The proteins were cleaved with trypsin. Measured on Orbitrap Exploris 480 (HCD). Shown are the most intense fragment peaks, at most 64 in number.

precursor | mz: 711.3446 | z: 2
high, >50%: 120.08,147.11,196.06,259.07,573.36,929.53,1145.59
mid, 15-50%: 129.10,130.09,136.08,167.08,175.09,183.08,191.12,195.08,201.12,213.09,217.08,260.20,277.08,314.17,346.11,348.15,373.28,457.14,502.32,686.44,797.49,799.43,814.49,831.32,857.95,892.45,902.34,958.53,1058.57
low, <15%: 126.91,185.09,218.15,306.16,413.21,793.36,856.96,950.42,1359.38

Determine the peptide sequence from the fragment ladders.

The precursor at m/z 711.3446 with charge 2+ has a neutral mass of 1420.675 Da.

Reading from the C-terminal end, the y series starts at water plus a proton (19.018):
y1 147.11: +128.09 = K
y2 260.20: +113.09 = L/I
y3 373.28: +113.08 = L/I
y4 502.32: +129.04 = E
y5 573.36: +71.04 = A
y6 686.44: +113.08 = L/I
y7 814.49: +128.05 = Q
y8 929.53: +115.04 = D
y9 1058.57: +129.04 = E
y10 1145.59: +87.02 = S
From the final y ion to the whole peptide (MH+): 276.09 = a gap (could be E + F, or E + M(+15.99), in either order)

Sequence with mass gaps: <gap 276.09>SEDQLAELLK. I and L are not distinguished.

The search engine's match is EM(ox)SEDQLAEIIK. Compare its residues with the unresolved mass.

276.09: EM(ox), 276.078 by calculation
Whole peptide: calculated 1420.676 Da, measured 1420.675.

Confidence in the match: high
Peak assignments: 147.11 [y1] | 260.20 [y2] | 373.28 [y3] | 502.32 [y4] | 573.36 [y5] | 686.44 [y6] | 814.49 [y7] | 929.53 [y8] | 1058.57 [y9] | 1145.59 [y10] | 277.08 [b2] | 129.10 [y1-18] | 130.09 [y1-17] | 213.09 [b2-64] | 259.07 [b2-18] | 346.11 [b3-18] | 831.32 [b7-18] | 902.34 [b8-18] | 217.08 [SE internal] | 314.17 [LAE internal]